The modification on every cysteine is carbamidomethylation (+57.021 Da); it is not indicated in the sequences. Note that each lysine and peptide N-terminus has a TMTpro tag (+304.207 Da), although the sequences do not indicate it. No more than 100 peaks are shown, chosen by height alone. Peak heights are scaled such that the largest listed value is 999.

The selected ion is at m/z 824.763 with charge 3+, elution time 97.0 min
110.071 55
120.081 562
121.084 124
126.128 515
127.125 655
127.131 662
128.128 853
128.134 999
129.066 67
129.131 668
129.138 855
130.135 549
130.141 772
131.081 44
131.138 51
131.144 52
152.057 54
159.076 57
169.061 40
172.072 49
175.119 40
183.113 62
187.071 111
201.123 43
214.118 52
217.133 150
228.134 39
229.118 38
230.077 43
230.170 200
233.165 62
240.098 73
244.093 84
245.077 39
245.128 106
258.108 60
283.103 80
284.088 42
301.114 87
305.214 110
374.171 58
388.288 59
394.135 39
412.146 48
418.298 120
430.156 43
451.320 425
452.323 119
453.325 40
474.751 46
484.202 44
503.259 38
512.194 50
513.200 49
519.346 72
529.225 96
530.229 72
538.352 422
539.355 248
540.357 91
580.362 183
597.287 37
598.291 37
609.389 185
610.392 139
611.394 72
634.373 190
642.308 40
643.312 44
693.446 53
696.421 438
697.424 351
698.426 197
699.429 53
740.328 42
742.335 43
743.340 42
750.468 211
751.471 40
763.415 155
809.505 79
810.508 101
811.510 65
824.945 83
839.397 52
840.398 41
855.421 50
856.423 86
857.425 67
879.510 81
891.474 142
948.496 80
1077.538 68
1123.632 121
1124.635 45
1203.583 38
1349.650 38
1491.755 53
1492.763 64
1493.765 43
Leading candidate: LTDEQGEGSQPFEGLEK
Probability correct: 0.99
Elemental formula: C95[13C]14H172N22[15N]4O38
Theoretical neutral mass: 2471.2677 Da
Cleavages seen: 13 of 16
Protein match: Autophagy-related protein 2 homolog B (ATG2B, Q96BY7)
Position in protein: 136-152
Organism: Homo sapiens
Neutral mass: 2471.267 Da
Annotation:
mz,ion
120.081,F immonium
121.084,F immonium isotope
126.128,reporter ion
127.125,reporter ion
127.131,reporter ion
128.128,reporter ion
128.134,reporter ion
129.131,reporter ion
129.138,reporter ion
130.135,reporter ion
130.141,reporter ion
131.138,reporter ion
131.144,reporter ion
244.093,int GEG
305.214,tag ion
374.171,int PFE
418.298,b1
430.156,int DEQG
451.320,y1
452.323,y1 isotope
453.325,y1 2nd isotope
519.346,b2
580.362,y2
634.373,b3
693.446,y3
750.468,y4
751.471,y4 isotope
763.415,b4
879.510,y5
891.474,b5
948.496,b6
1077.538,b7
1123.632,y7
1124.635,y7 isotope
1203.583,b9-H2O
1349.650,b10

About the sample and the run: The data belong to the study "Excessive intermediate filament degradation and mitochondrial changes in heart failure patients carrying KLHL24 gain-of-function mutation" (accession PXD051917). Origin (species): Homo sapiens. Proteins were subjected to digestion with trypsin. Fragmentation: HCD; instrument: Orbitrap Exploris 480.